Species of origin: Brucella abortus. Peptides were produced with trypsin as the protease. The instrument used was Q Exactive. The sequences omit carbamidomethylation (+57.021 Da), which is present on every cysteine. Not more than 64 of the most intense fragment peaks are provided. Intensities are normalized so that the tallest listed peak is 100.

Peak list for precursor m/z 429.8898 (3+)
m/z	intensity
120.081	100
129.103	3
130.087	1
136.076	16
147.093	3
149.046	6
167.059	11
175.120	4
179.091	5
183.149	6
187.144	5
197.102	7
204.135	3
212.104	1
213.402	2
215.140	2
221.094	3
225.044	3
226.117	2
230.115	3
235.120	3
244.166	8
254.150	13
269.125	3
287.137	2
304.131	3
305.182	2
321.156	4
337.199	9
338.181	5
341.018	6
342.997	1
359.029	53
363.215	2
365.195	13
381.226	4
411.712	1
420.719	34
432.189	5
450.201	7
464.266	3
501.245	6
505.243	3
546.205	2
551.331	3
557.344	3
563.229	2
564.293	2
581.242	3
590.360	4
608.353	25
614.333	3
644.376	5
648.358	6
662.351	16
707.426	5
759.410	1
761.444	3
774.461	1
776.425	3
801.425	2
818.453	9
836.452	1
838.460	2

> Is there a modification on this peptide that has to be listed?
No modifications to list.

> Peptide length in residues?
Peptide length = 12 residues.

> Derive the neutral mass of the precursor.
Result 1286.648 Da; calc: (m/z − 1.00728) × 3.

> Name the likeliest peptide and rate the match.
{"YGTQMVGGIHPK": "confident"}

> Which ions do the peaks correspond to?
244.166: y2
381.226: y3
551.331: y5
608.353: y6
707.426: y7
838.460: y8
221.094: b2
450.201: b4
581.242: b5
129.103: y1-H2O
130.087: y1-NH3
363.215: y3-H2O
304.131: b3-H2O
432.189: b4-H2O
563.229: b5-H2O
136.076: imm. Y

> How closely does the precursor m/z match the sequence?
The computed m/z is 429.8887; the error is therefore +2.7 ppm.